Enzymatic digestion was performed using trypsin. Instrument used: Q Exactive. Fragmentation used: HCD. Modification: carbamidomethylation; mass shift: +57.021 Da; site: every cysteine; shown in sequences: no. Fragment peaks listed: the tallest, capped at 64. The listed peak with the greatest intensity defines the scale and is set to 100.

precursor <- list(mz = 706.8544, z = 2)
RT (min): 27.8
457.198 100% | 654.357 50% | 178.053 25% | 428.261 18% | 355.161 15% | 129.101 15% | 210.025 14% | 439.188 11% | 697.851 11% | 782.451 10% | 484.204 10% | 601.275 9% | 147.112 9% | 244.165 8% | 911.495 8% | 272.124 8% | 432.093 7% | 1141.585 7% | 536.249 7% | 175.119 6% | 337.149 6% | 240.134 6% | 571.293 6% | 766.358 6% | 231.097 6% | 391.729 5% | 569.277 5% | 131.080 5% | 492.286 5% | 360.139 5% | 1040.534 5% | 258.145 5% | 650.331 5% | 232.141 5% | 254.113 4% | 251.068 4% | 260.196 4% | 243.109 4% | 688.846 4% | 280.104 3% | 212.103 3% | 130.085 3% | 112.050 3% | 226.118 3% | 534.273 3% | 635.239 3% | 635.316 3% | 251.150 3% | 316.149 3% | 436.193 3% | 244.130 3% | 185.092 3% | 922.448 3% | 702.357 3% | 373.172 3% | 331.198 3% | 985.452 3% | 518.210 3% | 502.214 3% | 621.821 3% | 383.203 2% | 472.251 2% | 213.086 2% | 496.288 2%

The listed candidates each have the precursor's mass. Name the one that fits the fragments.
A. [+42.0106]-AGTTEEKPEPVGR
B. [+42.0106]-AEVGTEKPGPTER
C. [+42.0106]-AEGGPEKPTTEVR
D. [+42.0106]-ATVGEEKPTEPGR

Answer: A, [+42.0106]-AGTTEEKPEPVGR.

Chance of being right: 0.99
Marked peaks: 175.12 [y1]; 232.14 [y2]; 428.26 [y4]; 654.36 [y6]; 782.45 [y7]; 391.73 [y7++]; 911.50 [y8]; 1040.53 [y9]; 1141.59 [y10]; 571.29 [y10++]; 621.82 [y11++]; 650.33 [y12++]; 272.12 [b3]; 373.17 [b4]; 502.21 [b5]; 985.45 [b9]; 254.11 [b3-H2O]; 355.16 [b4-H2O]; 484.20 [b5-H2O]; 244.13 [a3]; 697.85 [p-H2O++]; 360.14 [internal-TEE]